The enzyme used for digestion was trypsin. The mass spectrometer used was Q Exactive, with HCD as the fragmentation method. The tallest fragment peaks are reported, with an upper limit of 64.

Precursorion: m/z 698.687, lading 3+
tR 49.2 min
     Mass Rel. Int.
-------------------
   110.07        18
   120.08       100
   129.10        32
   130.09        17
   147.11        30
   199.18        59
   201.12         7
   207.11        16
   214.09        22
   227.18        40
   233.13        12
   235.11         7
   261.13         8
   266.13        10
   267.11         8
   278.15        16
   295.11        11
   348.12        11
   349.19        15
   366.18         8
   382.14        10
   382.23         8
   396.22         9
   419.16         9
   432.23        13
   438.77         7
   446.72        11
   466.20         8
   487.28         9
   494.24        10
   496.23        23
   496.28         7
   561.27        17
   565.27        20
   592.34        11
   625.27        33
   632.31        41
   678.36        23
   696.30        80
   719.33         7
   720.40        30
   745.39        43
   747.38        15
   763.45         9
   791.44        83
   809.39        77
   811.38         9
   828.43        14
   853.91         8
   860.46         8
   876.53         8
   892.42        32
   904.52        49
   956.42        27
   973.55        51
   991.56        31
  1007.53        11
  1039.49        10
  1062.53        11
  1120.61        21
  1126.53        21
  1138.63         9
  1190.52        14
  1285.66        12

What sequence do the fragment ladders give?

The neutral mass is 2093.039 Da for the 3+ precursor at m/z 698.687.

The y series goes from the C-terminus, and its starting value is water plus a proton (19.018):
y1 147.11: +128.09 = K
y2 278.15: +131.04 = M
y3 349.19: +71.04 = A
y4 496.23: +147.04 = M(+15.99)
y5 625.27: +129.04 = E
y6 696.30: +71.03 = A
y7 809.39: +113.09 = L/I
y8 956.42: +147.03 = M(+15.99)
y10 1190.52: +234.10 = perhaps A + Y, or F + S, or H + P (order unknown)
From the last y ion to the whole peptide (MH+): 903.53 = a stretch of undetermined residues

b series, N-terminal residue first, counted from a proton (1.007):
b2 227.18: +226.17 = a mass that would fit L/I + L/I
b(n) 592.34: +365.16 = a stretch of undetermined residues
b(n) 720.40: +128.06 = Q
b(n) 791.44: +71.04 = A
b(n) 904.52: +113.08 = L/I
b(n) 991.56: +87.04 = S
b(n) 1138.63: +147.07 = F
b(n) 1285.66: +147.03 = M(+15.99)

Together the steps give <226.17><365.16>QALSFM[Oxidation]LAEM[Oxidation]AMK, with each open stretch written as its mass. L = Leu or Ile.

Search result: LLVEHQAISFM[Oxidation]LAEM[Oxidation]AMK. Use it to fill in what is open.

The gap of 226.17 is LL, calculated 226.168.
The gap of 365.16 is VEH, calculated 365.170.
Calculated mass 2093.036 Da; observed 2093.039 Da.

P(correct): 99%
Ion assignments: imm H at 110.07; imm F at 120.08; y1-H2O+ at 129.10; y1-NH3+ at 130.09; y1+ at 147.11; a2+ at 199.18; IS internal at 201.12; SF-CO internal at 207.11; b2+ at 227.18; SF internal at 235.11; y2-NH3+ at 261.13; HQ internal at 266.13; EH internal at 267.11; y2+ at 278.15; FM[Oxidation] internal at 295.11; AEM[Oxidation] internal at 348.12; y3+ at 349.19; VEH internal at 366.18; SFM[Oxidation] internal at 382.14; b7++ at 396.22; AEM[Oxidation]A internal at 419.16; y4-CH4SO+ at 432.23; EHQA internal at 466.20; b9-H2O++ at 487.28; VEHQ internal at 494.24; y4+ at 496.23; b9++ at 496.28; y5-CH4SO+ at 561.27; b5+ at 592.34; y5+ at 625.27; y6-CH4SO+ at 632.31; y6+ at 696.30; b6+ at 720.40; y7-CH4SO+ at 745.39; a7+ at 763.45; b7+ at 791.44; y7+ at 809.39; y14-H2O++ at 811.38; a8+ at 876.53; y8-CH4SO+ at 892.42; b8+ at 904.52; y8+ at 956.42; b9-H2O+ at 973.55; b9+ at 991.56; y9-CH4SO+ at 1039.49; b10-H2O+ at 1120.61; y10-CH4SO+ at 1126.53; b10+ at 1138.63; y10+ at 1190.52; b11+ at 1285.66